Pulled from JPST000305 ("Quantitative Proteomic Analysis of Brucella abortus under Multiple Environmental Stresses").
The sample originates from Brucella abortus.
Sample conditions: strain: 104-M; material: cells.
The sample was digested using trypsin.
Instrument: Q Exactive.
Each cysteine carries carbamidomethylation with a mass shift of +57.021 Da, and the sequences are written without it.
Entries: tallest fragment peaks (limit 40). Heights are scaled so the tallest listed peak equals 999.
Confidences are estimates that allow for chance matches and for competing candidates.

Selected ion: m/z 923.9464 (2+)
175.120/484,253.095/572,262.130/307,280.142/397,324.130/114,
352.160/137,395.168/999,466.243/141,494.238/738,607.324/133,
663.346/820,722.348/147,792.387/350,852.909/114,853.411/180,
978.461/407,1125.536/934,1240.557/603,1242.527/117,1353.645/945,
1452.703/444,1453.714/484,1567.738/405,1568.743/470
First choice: AAHDVLDFWEPLYDR, very strong, 99%
PTMs: none | Monoisotopic mass: 1845.8686 Da | Precursor mass error: +5.2 ppm | Matched intensity: 99% | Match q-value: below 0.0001 | Protein's organism: Brucella abortus
Fragment matches:
175.120/484 y1,253.095/572 internal-HD,262.130/307 b3-H2O,280.142/397 b3,324.130/114 internal-AHD,
352.160/137 internal-HDV,395.168/999 b4,466.243/141 a5,494.238/738 b5,607.324/133 b6,
663.346/820 y5,722.348/147 b7,792.387/350 y6,852.909/114 y13^2,853.411/180 y13^2 M+1,
978.461/407 y7,1125.536/934 y8,1240.557/603 y9,1242.527/117 unknown,1353.645/945 y10,
1452.703/444 y11,1453.714/484 y11 M+1,1567.738/405 y12,1568.743/470 y12 M+1